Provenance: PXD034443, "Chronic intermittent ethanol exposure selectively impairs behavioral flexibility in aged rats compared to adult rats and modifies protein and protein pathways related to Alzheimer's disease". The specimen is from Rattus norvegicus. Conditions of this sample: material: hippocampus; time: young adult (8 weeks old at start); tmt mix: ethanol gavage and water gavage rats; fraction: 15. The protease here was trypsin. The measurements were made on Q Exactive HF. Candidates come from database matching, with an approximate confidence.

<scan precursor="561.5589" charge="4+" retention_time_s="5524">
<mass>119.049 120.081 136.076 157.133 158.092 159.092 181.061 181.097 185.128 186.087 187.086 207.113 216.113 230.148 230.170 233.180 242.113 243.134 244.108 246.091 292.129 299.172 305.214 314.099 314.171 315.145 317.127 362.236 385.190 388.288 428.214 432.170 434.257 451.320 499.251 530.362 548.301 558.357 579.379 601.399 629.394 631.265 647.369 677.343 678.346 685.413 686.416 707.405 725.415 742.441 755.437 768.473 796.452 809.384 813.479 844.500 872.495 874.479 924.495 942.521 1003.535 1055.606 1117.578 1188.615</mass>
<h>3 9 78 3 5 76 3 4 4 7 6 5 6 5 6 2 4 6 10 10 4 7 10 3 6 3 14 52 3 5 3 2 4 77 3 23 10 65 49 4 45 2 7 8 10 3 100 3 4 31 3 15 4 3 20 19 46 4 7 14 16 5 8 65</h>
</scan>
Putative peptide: (tmtpro)-GPVAGWMNALEAYQK(tmtpro)
Match probability: 0.99
Modifications: a TMTpro tag on the N-terminus and a TMTpro tag on K15
Monoisotopic mass: 2242.2066 Da
Error: -0.0 ppm
Share of listed intensity explained: 87%
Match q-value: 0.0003
Species: Rattus norvegicus
Precursor neutral mass: 2242.206 Da
Residues whose order the peaks leave open: P2-V3
Fragment ions:
ion	m/z
b5	686.416
imm. Y	136.076
y1	451.320
imm. W	159.092
b3	558.357
b9	1188.615
b1	362.236
y2	579.379
b6	872.495
b4	629.394
y3	742.441
a3	530.362
y4	813.479
a6	844.500
b7	1003.535
y5	942.521
MNA internal	317.127
whole tag	305.214
MN internal	246.091
GW internal	244.108
b8	1117.578
NA internal	186.087
NAL internal	299.172
LE internal	243.134
GW-CO internal	216.113
ALE internal	314.171
NA-CO internal	158.092
y6	1055.606
a4	601.399
y3-NH3	725.415
YQ internal	292.129
AL internal	185.128
y4-NH3	796.452
AGW internal	315.145
NALE internal	428.214
AL-CO internal	157.133
WMN internal	432.170